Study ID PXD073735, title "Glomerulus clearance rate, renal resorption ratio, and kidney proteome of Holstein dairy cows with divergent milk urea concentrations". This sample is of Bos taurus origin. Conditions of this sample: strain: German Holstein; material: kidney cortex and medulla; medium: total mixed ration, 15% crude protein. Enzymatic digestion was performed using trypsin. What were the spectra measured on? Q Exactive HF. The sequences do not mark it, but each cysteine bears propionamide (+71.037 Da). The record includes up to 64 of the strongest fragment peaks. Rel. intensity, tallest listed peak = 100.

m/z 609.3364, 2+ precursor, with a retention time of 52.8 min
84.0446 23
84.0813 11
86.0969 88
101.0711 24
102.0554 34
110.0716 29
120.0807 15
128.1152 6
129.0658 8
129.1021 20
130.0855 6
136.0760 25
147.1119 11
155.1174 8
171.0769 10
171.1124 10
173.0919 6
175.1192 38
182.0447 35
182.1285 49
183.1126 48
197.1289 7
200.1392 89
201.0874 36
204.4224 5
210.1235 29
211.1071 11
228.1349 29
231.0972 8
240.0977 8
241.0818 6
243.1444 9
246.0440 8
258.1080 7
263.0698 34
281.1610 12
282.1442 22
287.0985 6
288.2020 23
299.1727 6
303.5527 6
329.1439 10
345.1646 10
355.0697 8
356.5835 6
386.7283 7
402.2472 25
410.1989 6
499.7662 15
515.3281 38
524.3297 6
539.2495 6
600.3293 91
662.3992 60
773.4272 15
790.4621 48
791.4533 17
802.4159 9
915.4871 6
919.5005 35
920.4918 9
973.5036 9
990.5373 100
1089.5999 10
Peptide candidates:
  QVAEQFLNIR (0.99)
PTMs: none; Calculated mass: 1216.6564 Da; Share of listed intensity explained: 68%; Cleavages seen: 9 of 9; Residues whose order the peaks leave open: none
Explained peaks: 175.1192 (y(1)); 288.2020 (y(2)); 402.2472 (y(3)); 515.3281 (y(4)); 662.3992 (y(5)); 790.4621 (y(6)); 919.5005 (y(7)); 990.5373 (y(8)); 1089.5999 (y(9)); 228.1349 (b(2)); 299.1727 (b(3)); 773.4272 (y(6)-NH3); 973.5036 (y(8)-NH3); 210.1235 (b(2)-H2O); 211.1071 (b(2)-NH3); 281.1610 (b(3)-H2O); 282.1442 (b(3)-NH3); 410.1989 (b(4)-H2O); 539.2495 (b(5)-NH3); 101.0711 (a(1)); 200.1392 (a(2)); 600.3293 (prec-H2O++); 171.1124 (internal VA); 173.0919 (internal AE-CO); 201.0874 (internal AE); 240.0977 (internal EQ-H2O); 258.1080 (internal EQ); 329.1439 (internal AEQ); 84.0446 (imm. E-H2O); 86.0969 (imm. L/I); 102.0554 (imm. E); 120.0807 (imm. F)